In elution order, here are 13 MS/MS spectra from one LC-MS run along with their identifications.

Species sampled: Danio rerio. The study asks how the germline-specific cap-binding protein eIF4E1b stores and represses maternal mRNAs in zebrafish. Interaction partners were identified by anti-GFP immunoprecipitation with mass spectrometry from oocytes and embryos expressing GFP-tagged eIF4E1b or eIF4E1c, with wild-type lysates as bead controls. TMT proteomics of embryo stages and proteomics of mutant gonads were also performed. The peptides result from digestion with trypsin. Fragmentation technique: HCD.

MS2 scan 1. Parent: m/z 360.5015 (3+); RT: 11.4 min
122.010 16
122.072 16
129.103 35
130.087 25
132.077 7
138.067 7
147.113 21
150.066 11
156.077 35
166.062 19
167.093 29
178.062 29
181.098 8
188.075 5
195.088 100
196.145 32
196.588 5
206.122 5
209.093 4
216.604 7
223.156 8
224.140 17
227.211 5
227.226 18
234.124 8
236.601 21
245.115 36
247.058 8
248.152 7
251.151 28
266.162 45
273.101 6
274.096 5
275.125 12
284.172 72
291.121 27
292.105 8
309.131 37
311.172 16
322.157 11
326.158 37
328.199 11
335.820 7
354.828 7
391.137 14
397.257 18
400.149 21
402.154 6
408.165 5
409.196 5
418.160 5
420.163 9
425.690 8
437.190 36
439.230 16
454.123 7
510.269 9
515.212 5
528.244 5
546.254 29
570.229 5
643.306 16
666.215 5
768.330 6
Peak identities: 147.113 -> y1 +K | 284.172 -> y2 +H | 397.257 -> y3 +I | 546.254 -> y4 +C[+45.9877] | 643.306 -> y5 +P | 322.157 -> y5^2+ | 195.088 -> b2 +GH | 309.131 -> b3 +N | 437.190 -> b4 +Q | 129.103 -> y1-18 | 130.087 -> y1-17 | 266.162 -> y2-18 | 528.244 -> y4-18 | 291.121 -> b3-18 | 292.105 -> b3-17 | 420.163 -> b4-17 | 666.215 -> b6-17 | 167.093 -> a2 | 409.196 -> a4 | 354.828 -> parent-17^3+ | 223.156 -> IH-28 internal | 247.058 -> PC[+45.9877] internal | 251.151 -> IH internal | 400.149 -> C[+45.9877]IH internal
Interpretation: GHNQPC[+45.9877]IHK [probable]

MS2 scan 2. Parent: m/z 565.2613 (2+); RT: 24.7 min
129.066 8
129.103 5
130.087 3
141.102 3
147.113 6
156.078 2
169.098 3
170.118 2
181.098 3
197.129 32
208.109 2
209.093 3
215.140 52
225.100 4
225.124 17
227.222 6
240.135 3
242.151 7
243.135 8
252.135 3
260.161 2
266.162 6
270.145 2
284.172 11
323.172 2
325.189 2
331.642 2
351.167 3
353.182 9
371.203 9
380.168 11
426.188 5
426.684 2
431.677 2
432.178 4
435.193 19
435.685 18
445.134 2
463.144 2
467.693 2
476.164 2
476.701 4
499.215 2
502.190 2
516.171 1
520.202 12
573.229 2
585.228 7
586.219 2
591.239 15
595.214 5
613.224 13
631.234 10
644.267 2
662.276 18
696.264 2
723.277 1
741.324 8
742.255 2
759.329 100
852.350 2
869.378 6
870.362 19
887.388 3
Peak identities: 147.113 -> y1 +K | 284.172 -> y2 +H | 371.203 -> y3 +S | 520.202 -> y4 +C[+45.9877] | 591.239 -> y5 +A | 662.276 -> y6 +A | 331.642 -> y6^2+ | 380.168 -> y7^2+ +P | 887.388 -> y8 +Q | 243.135 -> b2 +EI | 129.103 -> y1-18 | 130.087 -> y1-17 | 266.162 -> y2-18 | 502.190 -> y4-18 | 573.229 -> y5-18 | 644.267 -> y6-18 | 741.324 -> y7-18 | 869.378 -> y8-18 | 870.362 -> y8-17 | 435.193 -> y8-18^2+ | 435.685 -> y8-17^2+ | 225.124 -> b2-18 | 353.182 -> b3-18 | 215.140 -> a2 | 141.102 -> PA-28 internal | 169.098 -> PA internal | 225.100 -> SH internal | 240.135 -> PAA internal | 242.151 -> IQ internal | 445.134 -> AC[+45.9877]SH internal | 476.164 -> PAAC[+45.9877]S internal | 613.224 -> PAAC[+45.9877]SH internal
Interpretation: EIQPAAC[+45.9877]SHK [probable]

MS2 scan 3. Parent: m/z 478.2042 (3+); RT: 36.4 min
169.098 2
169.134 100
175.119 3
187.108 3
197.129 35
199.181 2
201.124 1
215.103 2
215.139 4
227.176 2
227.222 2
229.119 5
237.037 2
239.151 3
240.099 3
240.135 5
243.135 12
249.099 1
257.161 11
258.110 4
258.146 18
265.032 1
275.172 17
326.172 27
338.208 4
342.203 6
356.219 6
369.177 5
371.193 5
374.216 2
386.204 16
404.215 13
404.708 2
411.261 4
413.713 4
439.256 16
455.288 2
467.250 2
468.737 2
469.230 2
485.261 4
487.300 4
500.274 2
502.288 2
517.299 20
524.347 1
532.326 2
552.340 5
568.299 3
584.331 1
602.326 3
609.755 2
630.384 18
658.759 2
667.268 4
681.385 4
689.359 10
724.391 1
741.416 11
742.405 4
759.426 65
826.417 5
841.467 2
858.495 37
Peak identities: 175.119 -> y1 +R | 374.216 -> y3 +AQ | 487.300 -> y4 +L | 602.326 -> y5 +D | 689.359 -> y6 +S | 826.417 -> y7 +H | 413.713 -> y7^2+ | 609.755 -> y10^2+ +C[+45.9877]DQ | 667.268 -> y11^2+ +D | 215.103 -> b2 +VD | 404.708 -> y7-18^2+ | 468.737 -> y8-18^2+ | 469.230 -> y8-17^2+ | 658.759 -> y11-17^2+ | 187.108 -> a2
Interpretation: VDC[+45.9877]DQHSDLAQR [probable]

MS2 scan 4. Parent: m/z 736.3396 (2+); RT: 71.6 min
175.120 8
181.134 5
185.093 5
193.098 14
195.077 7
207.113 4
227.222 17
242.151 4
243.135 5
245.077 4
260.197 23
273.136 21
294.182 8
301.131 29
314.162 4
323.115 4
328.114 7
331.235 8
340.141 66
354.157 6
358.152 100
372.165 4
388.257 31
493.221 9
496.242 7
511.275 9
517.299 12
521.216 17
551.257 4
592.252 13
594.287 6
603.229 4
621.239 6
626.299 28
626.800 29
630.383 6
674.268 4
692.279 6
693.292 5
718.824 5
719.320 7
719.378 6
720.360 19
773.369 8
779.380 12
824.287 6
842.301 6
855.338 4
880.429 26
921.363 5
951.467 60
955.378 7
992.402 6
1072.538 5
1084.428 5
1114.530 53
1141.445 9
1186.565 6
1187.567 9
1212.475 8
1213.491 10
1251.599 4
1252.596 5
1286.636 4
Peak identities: 260.197 -> y2 +LK | 331.235 -> y3 +A | 388.257 -> y4 +G | 517.299 -> y5 +E | 630.383 -> y6 +L | 779.380 -> y7 +C[+45.9877] | 880.429 -> y8 +T | 951.467 -> y9 +A | 1114.530 -> y10 +Y | 1251.599 -> y11 +H | 626.299 -> y11^2+ | 358.152 -> b3 +GYH | 521.216 -> b4 +Y | 592.252 -> b5 +A | 842.301 -> b7 +TC[+45.9877] | 955.378 -> b8 +L | 1084.428 -> b9 +E | 1141.445 -> b10 +G | 1212.475 -> b11 +A | 340.141 -> b3-18 | 824.287 -> b7-18 | 193.098 -> a2 | 493.221 -> a4 | 242.151 -> GAL internal | 243.135 -> LE internal | 273.136 -> YH-28 internal | 301.131 -> YH internal | 372.165 -> HYA internal | 626.800 -> y11^2+ iso1 | 1252.596 -> y11 iso1
Interpretation: GYHYATC[+45.9877]LEGALK [probable]

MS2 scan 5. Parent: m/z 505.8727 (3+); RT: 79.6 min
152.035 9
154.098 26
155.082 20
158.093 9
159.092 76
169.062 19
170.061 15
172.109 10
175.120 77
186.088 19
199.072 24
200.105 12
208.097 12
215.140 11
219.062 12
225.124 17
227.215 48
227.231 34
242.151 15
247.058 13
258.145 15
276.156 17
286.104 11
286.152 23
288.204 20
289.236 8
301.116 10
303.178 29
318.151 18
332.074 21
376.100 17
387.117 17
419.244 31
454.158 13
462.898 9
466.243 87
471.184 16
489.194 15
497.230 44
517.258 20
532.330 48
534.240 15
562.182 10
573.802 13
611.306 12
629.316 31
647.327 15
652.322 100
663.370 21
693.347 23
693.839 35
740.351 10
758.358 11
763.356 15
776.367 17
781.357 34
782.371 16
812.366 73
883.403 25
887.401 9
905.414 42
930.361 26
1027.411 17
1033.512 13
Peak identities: 175.120 -> y1 +R | 303.178 -> y2 +Q | 466.243 -> y3 +Y | 652.322 -> y4 +W | 781.357 -> y5 +E | 930.361 -> y6 +C[+45.9877] | 1027.411 -> y7 +P | 186.088 -> b2 +GQ | 301.116 -> b3 +D | 489.194 -> b5 +TS | 286.152 -> y2-17 | 318.151 -> y4-17^2+ | 763.356 -> y5-18 | 169.062 -> b2-17 | 471.184 -> b5-18 | 158.093 -> a2 | 376.100 -> PC[+45.9877]E internal | 562.182 -> PC[+45.9877]EW internal | 159.092 -> imm. W
Interpretation: GQDTSPC[+45.9877]EWYQR [probable]
Probably co-isolated: LQELKEELEEEK [z=3] - 242.151 -> b2 | 276.156 -> y2 | 534.240 -> y4 | 647.327 -> y5 | 776.367 -> y6 | 905.414 -> y7 | 1033.512 -> y8

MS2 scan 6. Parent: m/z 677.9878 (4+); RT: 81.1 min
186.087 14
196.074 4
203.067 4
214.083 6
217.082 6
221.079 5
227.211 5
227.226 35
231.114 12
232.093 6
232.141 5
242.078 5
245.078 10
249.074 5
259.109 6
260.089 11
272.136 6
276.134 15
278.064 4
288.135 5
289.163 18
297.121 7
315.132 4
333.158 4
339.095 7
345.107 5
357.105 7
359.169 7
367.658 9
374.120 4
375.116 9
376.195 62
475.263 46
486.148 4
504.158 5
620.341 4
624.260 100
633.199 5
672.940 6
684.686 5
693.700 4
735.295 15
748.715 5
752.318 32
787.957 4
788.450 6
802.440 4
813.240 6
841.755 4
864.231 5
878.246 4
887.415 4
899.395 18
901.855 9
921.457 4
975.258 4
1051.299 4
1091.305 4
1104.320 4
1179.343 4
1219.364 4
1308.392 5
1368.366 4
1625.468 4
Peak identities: 232.141 -> y2 +GR | 289.163 -> y3 +G | 376.195 -> y4 +S | 475.263 -> y5 +V | 624.260 -> y6 +C[+45.9877] | 752.318 -> y7 +Q | 899.395 -> y8 +F | 260.089 -> b3 +DGS | 375.116 -> b4 +D | 504.158 -> b5 +E | 633.199 -> b6 +E | 1091.305 -> b10 | 1219.364 -> b11 +Q | 1368.366 -> b12 +C[+45.9877] | 684.686 -> b12^2+ | 748.715 -> b13^2+ +Q | 1625.468 -> b14 +E | 813.240 -> b14^2+ | 841.755 -> b15^2+ +G | 272.136 -> y3-17 | 359.169 -> y4-17 | 735.295 -> y7-17 | 367.658 -> y7-18^2+ | 242.078 -> b3-18 | 357.105 -> b4-18 | 486.148 -> b5-18 | 232.093 -> a3 | 186.087 -> GQ internal | 203.067 -> SD internal | 217.082 -> DE-28 internal | 221.079 -> C[+45.9877]V-28 internal | 245.078 -> DE internal | 249.074 -> C[+45.9877]V internal | 276.134 -> QF internal | 278.064 -> QC[+45.9877] internal | 297.121 -> QEG-18 internal | 315.132 -> QEG internal | 333.158 -> GQF internal | 374.120 -> DEE internal
Interpretation: DGSDEEDC[+45.9877]GHQC[+45.9877]QEGQFQC[+45.9877]VSGGR [probable]

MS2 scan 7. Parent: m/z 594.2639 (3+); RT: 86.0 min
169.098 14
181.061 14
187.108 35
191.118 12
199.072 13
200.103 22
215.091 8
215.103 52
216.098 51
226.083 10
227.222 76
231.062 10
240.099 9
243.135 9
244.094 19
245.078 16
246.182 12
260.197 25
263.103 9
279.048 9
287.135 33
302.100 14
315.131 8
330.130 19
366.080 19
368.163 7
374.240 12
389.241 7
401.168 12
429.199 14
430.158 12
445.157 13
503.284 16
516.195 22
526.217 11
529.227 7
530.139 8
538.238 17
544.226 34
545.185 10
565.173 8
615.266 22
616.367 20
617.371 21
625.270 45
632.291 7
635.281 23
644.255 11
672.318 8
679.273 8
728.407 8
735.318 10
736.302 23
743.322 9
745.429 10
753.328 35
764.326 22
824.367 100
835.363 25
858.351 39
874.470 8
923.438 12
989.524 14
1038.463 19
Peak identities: 260.197 -> y2 +IK | 389.241 -> y3 +E | 538.238 -> y4 +C[+45.9877] | 625.270 -> y5 +S | 753.328 -> y6 +Q | 824.367 -> y7 +A | 923.438 -> y8 +V | 1038.463 -> y9 +D | 215.103 -> b2 +VD | 429.199 -> b4 +VD | 544.226 -> b5 +D | 615.266 -> b6 +A | 743.322 -> b7 +Q | 858.351 -> b8 +D | 735.318 -> y6-18 | 736.302 -> y6-17 | 368.163 -> y6-18^2+ | 526.217 -> b5-18 | 187.108 -> a2 | 200.103 -> AQ internal | 216.098 -> QS internal | 231.062 -> DD internal | 243.135 -> EI internal | 244.094 -> QD internal | 279.048 -> C[+45.9877]E internal | 287.135 -> AQS internal | 302.100 -> DDA internal | 315.131 -> DAQ internal | 330.130 -> DVD internal | 366.080 -> SC[+45.9877]E internal | 401.168 -> VDDA internal | 430.158 -> DDAQ internal | 445.157 -> DVDD internal
Interpretation: VDVDDAQDVAQSC[+45.9877]EIK [probable]

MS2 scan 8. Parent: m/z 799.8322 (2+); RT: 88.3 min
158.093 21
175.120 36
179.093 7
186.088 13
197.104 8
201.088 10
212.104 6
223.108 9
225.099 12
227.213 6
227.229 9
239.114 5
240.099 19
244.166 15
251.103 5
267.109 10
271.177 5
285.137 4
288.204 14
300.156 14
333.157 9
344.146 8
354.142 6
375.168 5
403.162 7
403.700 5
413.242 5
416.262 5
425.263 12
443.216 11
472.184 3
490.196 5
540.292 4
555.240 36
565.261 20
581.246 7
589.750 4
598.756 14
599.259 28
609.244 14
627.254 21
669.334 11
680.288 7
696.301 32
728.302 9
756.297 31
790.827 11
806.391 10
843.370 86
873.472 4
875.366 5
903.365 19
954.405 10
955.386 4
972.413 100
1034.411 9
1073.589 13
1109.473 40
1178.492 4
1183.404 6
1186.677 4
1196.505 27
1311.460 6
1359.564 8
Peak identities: 175.120 -> y1 +R | 288.204 -> y2 +L | 416.262 -> y3 +Q | 565.261 -> y4 +C[+45.9877] | 696.301 -> y5 +M | 843.370 -> y6 +F | 972.413 -> y7 +E | 1109.473 -> y8 +H | 555.240 -> y8^2+ | 1196.505 -> y9 +S | 598.756 -> y9^2+ | 1359.564 -> y10 +Y | 680.288 -> y10^2+ | 240.099 -> b2 +[-17.0265]-QQ | 403.162 -> b3 +Y | 490.196 -> b4 +S | 627.254 -> b5 +H | 756.297 -> b6 +E | 903.365 -> b7 +F | 1034.411 -> b8 +M | 1183.404 -> b9 +C[+45.9877] | 1311.460 -> b10 +Q | 158.093 -> y1-17 | 271.177 -> y2-17 | 954.405 -> y7-18 | 955.386 -> y7-17 | 1178.492 -> y9-18 | 589.750 -> y9-18^2+ | 472.184 -> b4-18 | 609.244 -> b5-18 | 212.104 -> a2 | 375.168 -> a3 | 599.259 -> a5 | 728.302 -> a6 | 875.366 -> a7 | 790.827 -> parent-18^2+ | 197.104 -> SH-28 internal | 223.108 -> YS-28 internal | 225.099 -> SH internal | 239.114 -> HE-28 internal | 251.103 -> YS internal | 267.109 -> HE internal | 354.142 -> SHE internal
Interpretation: [-17.0265]-QQYSHEFMC[+45.9877]QLR [probable]

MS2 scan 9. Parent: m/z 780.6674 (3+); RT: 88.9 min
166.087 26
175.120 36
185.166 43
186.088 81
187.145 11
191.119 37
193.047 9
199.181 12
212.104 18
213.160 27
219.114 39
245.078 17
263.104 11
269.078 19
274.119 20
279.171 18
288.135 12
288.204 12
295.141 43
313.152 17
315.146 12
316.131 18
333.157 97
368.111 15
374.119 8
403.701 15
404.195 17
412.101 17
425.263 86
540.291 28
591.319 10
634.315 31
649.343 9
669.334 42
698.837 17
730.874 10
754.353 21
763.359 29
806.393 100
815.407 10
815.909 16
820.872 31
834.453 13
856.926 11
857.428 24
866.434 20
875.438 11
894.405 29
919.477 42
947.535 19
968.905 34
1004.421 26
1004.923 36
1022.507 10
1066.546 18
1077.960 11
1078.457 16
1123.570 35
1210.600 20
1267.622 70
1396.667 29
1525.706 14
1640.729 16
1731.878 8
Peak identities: 175.120 -> y1 +R | 288.204 -> y2 +L | 425.263 -> y3 +H | 540.291 -> y4 +D | 669.334 -> y5 +E | 806.393 -> y6 +H | 403.701 -> y6^2+ | 919.477 -> y7 +I | 1066.546 -> y8 +F | 1123.570 -> y9 +G | 1210.600 -> y10 +S | 1267.622 -> y11 +G | 634.315 -> y11^2+ | 1396.667 -> y12 +E | 698.837 -> y12^2+ | 1525.706 -> y13 +E | 763.359 -> y13^2+ | 1640.729 -> y14 +D | 820.872 -> y14^2+ | 894.405 -> y15^2+ +F | 968.905 -> y16^2+ +C[+45.9877] | 1004.421 -> y17^2+ +A | 1077.960 -> y18^2+ +F | 186.088 -> b2 +NA | 333.157 -> b3 +F | 404.195 -> b4 +A | 754.353 -> y13-18^2+ | 315.146 -> b3-18 | 316.131 -> b3-17 | 191.119 -> AF-28 internal | 219.114 -> AF internal | 245.078 -> DE internal | 263.104 -> FD internal | 368.111 -> FAC[+45.9877] internal | 374.119 -> DEE internal | 412.101 -> C[+45.9877]FD internal | 1004.923 -> y17^2+ iso1 | 1078.457 -> y18^2+ iso1
Interpretation: NAFAC[+45.9877]FDEEGSGFIHEDHLR [probable]

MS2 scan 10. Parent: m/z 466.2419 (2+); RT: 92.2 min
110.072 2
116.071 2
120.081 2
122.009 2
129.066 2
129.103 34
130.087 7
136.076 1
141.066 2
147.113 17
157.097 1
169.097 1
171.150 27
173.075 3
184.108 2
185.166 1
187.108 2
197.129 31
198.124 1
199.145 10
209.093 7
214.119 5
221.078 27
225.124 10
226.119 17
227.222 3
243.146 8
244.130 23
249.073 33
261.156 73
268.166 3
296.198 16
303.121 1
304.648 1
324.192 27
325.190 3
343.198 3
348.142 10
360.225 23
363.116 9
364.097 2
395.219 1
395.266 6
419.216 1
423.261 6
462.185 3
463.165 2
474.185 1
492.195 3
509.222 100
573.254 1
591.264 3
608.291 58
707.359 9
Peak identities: 147.113 -> y1 +K | 261.156 -> y2 +N | 360.225 -> y3 +V | 509.222 -> y4 +C[+45.9877] | 608.291 -> y5 +V | 304.648 -> y5^2+ | 707.359 -> y6 +V | 225.124 -> b2 +[-17.0265]-QL | 324.192 -> b3 +V | 423.261 -> b4 +V | 129.103 -> y1-18 | 130.087 -> y1-17 | 243.146 -> y2-18 | 244.130 -> y2-17 | 343.198 -> y3-17 | 492.195 -> y4-17 | 591.264 -> y5-17 | 197.129 -> a2 | 296.198 -> a3 | 395.266 -> a4 | 171.150 -> VV-28 internal | 199.145 -> VV internal | 214.119 -> VN internal | 221.078 -> VC[+45.9877]-28 internal | 249.073 -> VC[+45.9877] internal | 348.142 -> VVC[+45.9877] internal | 363.116 -> C[+45.9877]VN internal | 462.185 -> VC[+45.9877]VN internal
Interpretation: [-17.0265]-QLVVC[+45.9877]VNK [probable]

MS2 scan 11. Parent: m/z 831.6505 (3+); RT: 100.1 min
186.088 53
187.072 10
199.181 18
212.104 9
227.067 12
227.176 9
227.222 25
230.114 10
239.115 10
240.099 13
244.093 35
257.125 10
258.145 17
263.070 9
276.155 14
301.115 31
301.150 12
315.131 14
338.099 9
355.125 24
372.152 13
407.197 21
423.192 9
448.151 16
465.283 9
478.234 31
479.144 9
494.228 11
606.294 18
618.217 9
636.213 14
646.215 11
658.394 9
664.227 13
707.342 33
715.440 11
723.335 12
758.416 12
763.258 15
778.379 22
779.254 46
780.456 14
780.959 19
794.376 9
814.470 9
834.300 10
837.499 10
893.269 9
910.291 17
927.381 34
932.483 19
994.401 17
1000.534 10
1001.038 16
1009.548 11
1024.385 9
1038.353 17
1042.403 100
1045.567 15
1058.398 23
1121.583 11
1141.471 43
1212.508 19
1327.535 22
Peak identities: 276.155 -> y2 +EK | 407.197 -> y3 +M | 478.234 -> y4 +A | 606.294 -> y5 +Q | 707.342 -> y6 +T | 778.379 -> y7 +A | 927.381 -> y8 +C[+45.9877] | 1042.403 -> y9 +D | 1141.471 -> y10 +V | 1212.508 -> y11 +A | 1327.535 -> y12 +D | 186.088 -> b2 +NA | 301.115 -> b3 +D | 448.151 -> b4 +M[+15.9949] | 664.227 -> b6 +SE | 779.254 -> b7 +D | 910.291 -> b8 +M | 1038.353 -> b9 +Q | 258.145 -> y2-18 | 1024.385 -> y9-18 | 646.215 -> b6-18 | 893.269 -> b8-17 | 187.072 -> AD internal | 212.104 -> TQ-18 internal | 230.114 -> TQ internal | 244.093 -> QD internal | 257.125 -> QQ internal | 263.070 -> DM[+15.9949] internal | 301.150 -> ATQ internal | 315.131 -> QDA internal | 372.152 -> QQD internal | 479.144 -> DM[+15.9949]SE internal
Interpretation: NADM[+15.9949]SEDMQQDAVDC[+45.9877]ATQAMEK [probable]

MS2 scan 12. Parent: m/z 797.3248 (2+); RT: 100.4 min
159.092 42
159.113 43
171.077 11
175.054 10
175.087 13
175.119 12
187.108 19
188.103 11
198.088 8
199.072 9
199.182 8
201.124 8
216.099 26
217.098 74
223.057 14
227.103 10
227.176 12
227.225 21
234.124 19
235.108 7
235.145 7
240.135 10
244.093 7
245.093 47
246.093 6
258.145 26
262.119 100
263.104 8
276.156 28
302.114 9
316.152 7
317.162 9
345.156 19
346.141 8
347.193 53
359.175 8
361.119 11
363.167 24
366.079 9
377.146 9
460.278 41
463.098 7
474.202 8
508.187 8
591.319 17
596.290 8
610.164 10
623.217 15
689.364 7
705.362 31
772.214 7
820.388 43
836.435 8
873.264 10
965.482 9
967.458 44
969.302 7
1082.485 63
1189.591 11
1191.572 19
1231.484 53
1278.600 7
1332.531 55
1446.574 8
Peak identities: 276.156 -> y2 +EK | 347.193 -> y3 +A | 460.278 -> y4 +L | 591.319 -> y5 +M | 705.362 -> y6 +N | 820.388 -> y7 +D | 967.458 -> y8 +F | 1082.485 -> y9 +D | 1231.484 -> y10 +C[+45.9877] | 1332.531 -> y11 +T | 1446.574 -> y12 +N | 262.119 -> b2 +FN | 363.167 -> b3 +T | 258.145 -> y2-18 | 245.093 -> b2-17 | 345.156 -> b3-18 | 346.141 -> b3-17 | 610.164 -> b5-17 | 234.124 -> a2 | 188.103 -> NT-28 internal | 198.088 -> NT-18 internal | 216.099 -> NT internal | 235.108 -> DF-28 internal | 246.093 -> NM internal | 263.104 -> DF internal | 359.175 -> NML internal | 361.119 -> DNM internal | 366.079 -> TC[+45.9877]D internal | 377.146 -> FDN internal | 474.202 -> DNML internal | 508.187 -> FDNM internal
Interpretation: FNTC[+45.9877]DFDNMLAEK [probable]

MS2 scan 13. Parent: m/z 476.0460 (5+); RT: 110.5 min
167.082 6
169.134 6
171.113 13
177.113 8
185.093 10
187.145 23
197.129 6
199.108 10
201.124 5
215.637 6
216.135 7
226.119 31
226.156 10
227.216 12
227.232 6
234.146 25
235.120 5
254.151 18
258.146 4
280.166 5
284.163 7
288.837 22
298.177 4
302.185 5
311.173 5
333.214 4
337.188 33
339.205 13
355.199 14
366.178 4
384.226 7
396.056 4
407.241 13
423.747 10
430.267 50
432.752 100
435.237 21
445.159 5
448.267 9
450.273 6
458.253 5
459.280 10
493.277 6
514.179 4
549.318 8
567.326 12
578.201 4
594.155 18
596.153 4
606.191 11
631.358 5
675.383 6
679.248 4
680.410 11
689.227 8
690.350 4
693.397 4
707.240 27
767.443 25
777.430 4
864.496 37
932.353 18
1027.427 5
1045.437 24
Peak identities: 234.146 -> y2 +SK | 333.214 -> y3 +V | 430.267 -> y4 +P | 215.637 -> y4^2+ | 567.326 -> y5 +H | 284.163 -> y5^2+ | 680.410 -> y6 +L | 767.443 -> y7 +S | 384.226 -> y7^2+ | 864.496 -> y8 +P | 432.752 -> y8^2+ | 288.837 -> y8^3+ | 199.108 -> b2 +TP | 445.159 -> b4 +PC[+45.9877] | 594.155 -> b5 +C[+45.9877] | 707.240 -> b6 +L | 932.353 -> b8 +PQ | 1045.437 -> b9 +I | 216.135 -> y2-18 | 549.318 -> y5-18 | 423.747 -> y8-18^2+ | 689.227 -> b6-18 | 1027.427 -> b9-18 | 171.113 -> a2 | 679.248 -> a6 | 167.082 -> PS-18 internal | 169.134 -> PV-28 internal | 185.093 -> PS internal | 197.129 -> PV internal | 201.124 -> VT internal | 226.119 -> PQ internal | 235.120 -> HP internal | 254.151 -> PGV internal | 258.146 -> GVT internal | 280.166 -> IPS-18 internal | 298.177 -> IPS internal | 339.205 -> LPQ internal | 355.199 -> PGVT internal | 396.056 -> PC[+45.9877]C[+45.9877] internal | 435.237 -> PSLH internal | 493.277 -> PQIPG internal | 606.191 -> PPC[+45.9877]C[+45.9877]L internal | 631.358 -> PSLHPV internal
Interpretation: TPPC[+45.9877]C[+45.9877]LPQIPGVTIPSLHPVSK [probable]